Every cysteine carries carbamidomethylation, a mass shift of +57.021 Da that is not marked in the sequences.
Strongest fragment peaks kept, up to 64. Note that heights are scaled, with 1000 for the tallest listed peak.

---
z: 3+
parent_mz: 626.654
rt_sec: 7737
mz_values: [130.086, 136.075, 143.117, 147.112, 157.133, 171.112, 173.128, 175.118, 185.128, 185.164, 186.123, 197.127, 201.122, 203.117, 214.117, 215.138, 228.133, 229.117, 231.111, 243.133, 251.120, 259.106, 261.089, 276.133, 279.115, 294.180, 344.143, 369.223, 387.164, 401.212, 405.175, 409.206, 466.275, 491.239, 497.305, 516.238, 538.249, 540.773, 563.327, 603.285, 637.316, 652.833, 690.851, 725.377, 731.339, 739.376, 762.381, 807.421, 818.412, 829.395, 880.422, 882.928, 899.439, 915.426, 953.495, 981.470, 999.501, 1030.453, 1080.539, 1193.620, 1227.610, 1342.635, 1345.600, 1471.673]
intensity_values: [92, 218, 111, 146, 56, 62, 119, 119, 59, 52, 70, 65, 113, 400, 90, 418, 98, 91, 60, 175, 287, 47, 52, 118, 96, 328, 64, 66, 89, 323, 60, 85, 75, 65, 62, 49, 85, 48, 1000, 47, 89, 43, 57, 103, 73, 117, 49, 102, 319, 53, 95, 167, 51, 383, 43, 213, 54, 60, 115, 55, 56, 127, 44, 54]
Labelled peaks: y1+ +K 147.112; y2+ +F 294.180; y3+ +D 409.206; y4+ +E 538.249; y5+ +V 637.316; y7+ +GL 807.421; y12++ 725.377; y14++ +GE 818.412; y15++ +E 882.928; b2+ +LE 243.133; y1-NH3+ 130.086; a2+ 215.138; int. VED 344.143
Best match: LEGELRNMQGLVEDFK
Match confidence: very high
Modifications: none
Bond coverage: 9 of 15
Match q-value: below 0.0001
Precursor neutral mass: 1876.940 Da
Probable second peptide in the scan: FMEFQLVTGGLHDPER (3+), giving y1+ 175.118; b2+ 279.115; y3+ 401.212; y4+ 516.238; y8+ 880.422; y9+ 981.470; y10+ 1080.539; y11+ 1193.620

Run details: The sample is from Sparus aurata. Proteins were proteolysed with trypsin. MS used: Q Exactive.